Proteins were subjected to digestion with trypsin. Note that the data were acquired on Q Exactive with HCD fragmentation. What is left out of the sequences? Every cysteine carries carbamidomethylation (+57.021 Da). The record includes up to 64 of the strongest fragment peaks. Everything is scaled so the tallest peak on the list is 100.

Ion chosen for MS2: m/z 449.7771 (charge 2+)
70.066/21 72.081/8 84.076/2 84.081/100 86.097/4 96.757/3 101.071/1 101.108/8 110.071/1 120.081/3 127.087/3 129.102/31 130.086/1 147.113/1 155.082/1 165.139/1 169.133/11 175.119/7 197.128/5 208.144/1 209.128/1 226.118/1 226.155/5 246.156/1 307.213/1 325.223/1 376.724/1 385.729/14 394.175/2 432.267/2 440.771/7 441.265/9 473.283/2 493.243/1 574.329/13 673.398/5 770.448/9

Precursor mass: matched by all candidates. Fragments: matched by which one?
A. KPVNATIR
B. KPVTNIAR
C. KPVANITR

B, which is KPVTNIAR. b and y ions matched in the spectrum: 7 for A, 9 for B and 7 for C.

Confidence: almost certain
Fragment ions: 175.12 y1 | 246.16 y2 | 473.28 y4 | 574.33 y5 | 673.40 y6 | 770.45 y7 | 385.73 y7^2+ | 226.16 b2 | 325.22 b3 | 376.72 y7-H2O^2+ | 208.14 b2-H2O | 209.13 b2-NH3 | 307.21 b3-H2O | 101.11 a1 | 440.77 prec-H2O^2+ | 441.27 prec-NH3^2+ | 169.13 internal PV-CO | 197.13 internal PV | 70.07 immonium P | 72.08 immonium V | 84.08 immonium K-NH3 | 86.10 immonium L/I